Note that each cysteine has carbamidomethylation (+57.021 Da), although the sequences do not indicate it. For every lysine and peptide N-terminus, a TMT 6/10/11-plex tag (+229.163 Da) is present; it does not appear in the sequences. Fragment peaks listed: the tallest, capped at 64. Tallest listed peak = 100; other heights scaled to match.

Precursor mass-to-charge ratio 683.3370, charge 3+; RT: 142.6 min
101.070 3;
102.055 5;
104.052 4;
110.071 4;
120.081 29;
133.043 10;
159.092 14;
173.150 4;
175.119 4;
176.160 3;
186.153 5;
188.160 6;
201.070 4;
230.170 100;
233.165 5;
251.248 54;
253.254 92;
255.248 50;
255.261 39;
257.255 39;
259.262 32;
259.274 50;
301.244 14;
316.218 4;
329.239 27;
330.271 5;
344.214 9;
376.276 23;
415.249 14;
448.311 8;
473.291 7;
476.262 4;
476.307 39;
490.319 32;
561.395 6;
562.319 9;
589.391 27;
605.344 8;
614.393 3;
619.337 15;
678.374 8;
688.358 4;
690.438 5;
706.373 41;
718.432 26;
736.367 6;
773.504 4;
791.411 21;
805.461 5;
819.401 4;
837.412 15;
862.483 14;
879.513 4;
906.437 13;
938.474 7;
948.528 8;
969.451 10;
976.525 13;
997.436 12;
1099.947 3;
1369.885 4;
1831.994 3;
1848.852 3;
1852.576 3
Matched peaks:
* 376.276 = y1 +K
* 490.319 = y2 +N
* 605.344 = y3 +D
* 791.411 = y5 +GE
* 938.474 = y6 +F
* 344.214 = b1 +N
* 415.249 = b2 +A
* 562.319 = b3 +F
* 619.337 = b4 +G
* 706.373 = b5 +S
* 837.412 = b6 +M
* 997.436 = b7 +C
* 473.291 = y2-17
* 688.358 = b5-18
* 819.401 = b6-18
* 316.218 = a1
* 678.374 = a5
* 969.451 = a7
* 102.055 = E immonium
* 104.052 = M immonium
* 120.081 = F immonium
* 133.043 = C(cam) immonium
* 230.170 = whole tag
ID: NAFGSMCIFGEDNK
Match probability: 0.99
Modifications: only the fixed ones; Calculated mass: 2046.9909 Da; Explained intensity: 37%; Protein match: Elongation factor 1-gamma (MGAL_10B038562, A0A8B6FH66); Neutral mass: 2046.989 Da

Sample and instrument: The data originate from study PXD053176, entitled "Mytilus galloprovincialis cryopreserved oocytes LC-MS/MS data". The sample originates from Mytilus galloprovincialis. Conditions of this sample: material: oocytes; multiplexed conditions: seawater control, DMSO 1.5 M, ethylene glycol 1.5 M, each cryoprotectant with flash freezing or monitored slow freezing; fraction: 6. Digestion was done with trypsin. Run on LTQ Orbitrap Elite.